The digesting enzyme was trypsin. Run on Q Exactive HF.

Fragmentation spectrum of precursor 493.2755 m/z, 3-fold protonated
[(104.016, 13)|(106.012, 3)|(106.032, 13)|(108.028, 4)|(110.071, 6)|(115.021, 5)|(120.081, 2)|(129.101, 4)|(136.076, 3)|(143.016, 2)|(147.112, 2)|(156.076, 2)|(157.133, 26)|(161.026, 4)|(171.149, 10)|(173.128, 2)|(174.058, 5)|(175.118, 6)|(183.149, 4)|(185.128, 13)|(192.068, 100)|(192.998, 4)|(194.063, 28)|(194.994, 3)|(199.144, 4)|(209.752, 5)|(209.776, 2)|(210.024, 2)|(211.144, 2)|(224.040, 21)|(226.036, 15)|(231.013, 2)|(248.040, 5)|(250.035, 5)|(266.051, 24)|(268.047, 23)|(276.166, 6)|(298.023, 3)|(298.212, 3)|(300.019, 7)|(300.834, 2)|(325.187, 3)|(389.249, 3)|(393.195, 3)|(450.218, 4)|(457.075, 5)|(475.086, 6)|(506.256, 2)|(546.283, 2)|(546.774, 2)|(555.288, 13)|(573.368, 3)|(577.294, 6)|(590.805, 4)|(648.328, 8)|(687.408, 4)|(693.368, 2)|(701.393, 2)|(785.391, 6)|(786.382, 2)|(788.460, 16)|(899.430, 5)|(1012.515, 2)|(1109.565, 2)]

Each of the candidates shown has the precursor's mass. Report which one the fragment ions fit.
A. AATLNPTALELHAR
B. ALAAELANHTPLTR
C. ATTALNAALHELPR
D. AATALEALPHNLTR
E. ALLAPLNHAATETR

ALLAPLNHAATETR, option E. How many b and y ions does each candidate match? 1 for A, 4 for B, 1 for C, 3 for D and 15 for E.

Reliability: confident, 99%
Marked peaks: 175.118 = y1, 276.166 = y2, 506.256 = y4, 577.294 = y5, 648.328 = y6, 785.391 = y7, 393.195 = y7++, 899.430 = y8, 450.218 = y8++, 1012.515 = y9, 1109.565 = y10, 555.288 = y10++, 590.805 = y11++, 185.128 = b2, 298.212 = b3, 546.283 = y10-H2O++, 546.774 = y10-NH3++, 157.133 = a2, 325.187 = int(PLN), 110.071 = immonium H